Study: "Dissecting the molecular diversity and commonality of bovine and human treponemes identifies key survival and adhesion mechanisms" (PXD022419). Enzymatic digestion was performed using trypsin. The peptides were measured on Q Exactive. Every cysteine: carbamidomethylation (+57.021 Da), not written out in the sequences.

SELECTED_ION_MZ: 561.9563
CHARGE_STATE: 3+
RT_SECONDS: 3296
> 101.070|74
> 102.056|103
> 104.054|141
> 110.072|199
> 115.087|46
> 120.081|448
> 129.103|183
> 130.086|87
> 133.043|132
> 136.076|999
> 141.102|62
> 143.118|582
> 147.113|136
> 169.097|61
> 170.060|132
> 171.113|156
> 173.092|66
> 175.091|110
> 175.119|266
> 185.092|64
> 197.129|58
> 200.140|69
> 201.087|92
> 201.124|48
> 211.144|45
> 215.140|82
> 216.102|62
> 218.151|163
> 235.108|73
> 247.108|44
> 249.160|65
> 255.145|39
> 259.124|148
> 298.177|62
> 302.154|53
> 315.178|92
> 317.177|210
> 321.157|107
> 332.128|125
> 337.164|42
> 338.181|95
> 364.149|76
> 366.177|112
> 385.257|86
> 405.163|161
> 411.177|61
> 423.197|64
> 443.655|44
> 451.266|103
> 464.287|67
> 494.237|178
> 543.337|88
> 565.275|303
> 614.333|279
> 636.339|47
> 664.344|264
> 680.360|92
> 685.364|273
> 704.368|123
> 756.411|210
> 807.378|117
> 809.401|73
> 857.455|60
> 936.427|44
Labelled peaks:
175.119: y1
338.181: y2
451.266: y3
614.333: y4
685.364: y5
756.411: y6
857.455: y7
366.177: b3
423.197: b4
494.237: b5
565.275: b6
664.344: b7
321.157: y2-NH3
809.401: b8-H2O
201.124: a2
143.118: int(AV-CO)
171.113: int(AV)
173.092: int(TA)
235.108: int(AY)
337.164: int(HGAA)
110.072: immonium H
136.076: immonium Y
Ranked matches:
1. DLHGAAVYTAAYLYR: confident
PTMs: none | Calculated monoisotopic mass: 1682.8417 Da | Precursor error: +3.2 ppm | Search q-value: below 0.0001 | Measured neutral mass: 1682.847 Da | Order taken from the database: D1-H3